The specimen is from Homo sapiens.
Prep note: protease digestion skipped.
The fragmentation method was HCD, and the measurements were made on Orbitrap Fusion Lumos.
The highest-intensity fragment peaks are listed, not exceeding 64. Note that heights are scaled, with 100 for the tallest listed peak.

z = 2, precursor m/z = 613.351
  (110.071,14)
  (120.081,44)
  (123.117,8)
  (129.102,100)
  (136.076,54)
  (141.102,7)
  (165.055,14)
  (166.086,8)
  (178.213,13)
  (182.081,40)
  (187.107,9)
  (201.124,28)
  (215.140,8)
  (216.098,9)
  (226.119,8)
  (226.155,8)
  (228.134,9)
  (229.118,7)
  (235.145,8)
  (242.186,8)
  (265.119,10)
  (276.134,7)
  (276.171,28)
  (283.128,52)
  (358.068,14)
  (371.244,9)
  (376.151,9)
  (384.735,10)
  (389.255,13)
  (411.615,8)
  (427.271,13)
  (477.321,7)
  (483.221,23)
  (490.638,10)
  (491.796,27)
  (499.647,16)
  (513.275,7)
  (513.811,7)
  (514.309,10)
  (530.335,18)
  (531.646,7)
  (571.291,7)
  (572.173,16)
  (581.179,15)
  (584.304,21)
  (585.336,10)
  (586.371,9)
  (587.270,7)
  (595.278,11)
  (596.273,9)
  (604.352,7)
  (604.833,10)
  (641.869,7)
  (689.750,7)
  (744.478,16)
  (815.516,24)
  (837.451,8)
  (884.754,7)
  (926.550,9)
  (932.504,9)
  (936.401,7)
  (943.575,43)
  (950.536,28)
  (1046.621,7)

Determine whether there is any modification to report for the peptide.
None to report.

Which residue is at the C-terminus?
Y, tyrosine.

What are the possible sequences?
{"FKLKNLAQTY": "secure, 99%"}

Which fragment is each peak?
120.08  immonium F
136.08  immonium Y
182.08  y1
228.13  NL internal
242.19  KL internal
265.12  y2-H2O
276.17  b2
283.13  y2
371.24  b3-H2O
389.26  b3
513.81  b9-H2O++
604.35  prec-H2O++
604.83  prec-NH3++
744.48  b6
815.52  b7
837.45  y7
926.55  b8-NH3
943.58  b8
950.54  y8